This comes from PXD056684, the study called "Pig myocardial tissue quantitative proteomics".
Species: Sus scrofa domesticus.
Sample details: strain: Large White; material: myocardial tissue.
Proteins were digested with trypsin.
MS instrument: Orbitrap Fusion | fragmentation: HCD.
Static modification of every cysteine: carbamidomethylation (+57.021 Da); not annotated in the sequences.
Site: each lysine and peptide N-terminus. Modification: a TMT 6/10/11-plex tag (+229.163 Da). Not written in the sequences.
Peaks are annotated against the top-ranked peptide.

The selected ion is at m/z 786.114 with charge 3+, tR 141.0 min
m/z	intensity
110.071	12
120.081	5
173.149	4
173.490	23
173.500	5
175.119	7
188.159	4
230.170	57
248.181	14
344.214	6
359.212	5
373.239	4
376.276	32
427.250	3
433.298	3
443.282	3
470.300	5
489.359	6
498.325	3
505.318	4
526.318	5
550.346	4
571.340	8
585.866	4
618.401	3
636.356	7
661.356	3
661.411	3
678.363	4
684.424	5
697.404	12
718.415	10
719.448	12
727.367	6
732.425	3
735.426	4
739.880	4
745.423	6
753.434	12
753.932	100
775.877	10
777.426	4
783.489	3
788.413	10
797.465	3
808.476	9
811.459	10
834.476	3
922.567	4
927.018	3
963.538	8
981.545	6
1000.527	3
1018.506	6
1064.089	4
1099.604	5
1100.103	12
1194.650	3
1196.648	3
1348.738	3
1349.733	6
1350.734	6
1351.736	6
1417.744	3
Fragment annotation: 376.276 (y1) | 505.318 (y2) | 636.356 (y3) | 735.426 (y4) | 963.538 (y6) | 1417.744 (y10) | 344.214 (b1) | 443.282 (b2) | 571.340 (b3) | 684.424 (b4) | 783.489 (b5) | 470.300 (b6++) | 697.404 (b10++) | 811.459 (b12++) | 359.212 (y4-H2O++) | 922.567 (b6-NH3) | 230.170 (whole tag)
Top candidate: NVQIVRPLEDVEVMEK, confident
Mods: only the fixed ones
Monoisotopic mass: 2355.3238 Da
Intensity explained: 32%
Measured neutral mass: 2355.320 Da
Looks chimeric with: M[Oxidation]NVFDTELK [z=2] - 489.359 (y2) | 618.401 (y3) | 719.448 (y4) | 834.476 (y5) | 981.545 (y6) | 1194.650 (y8)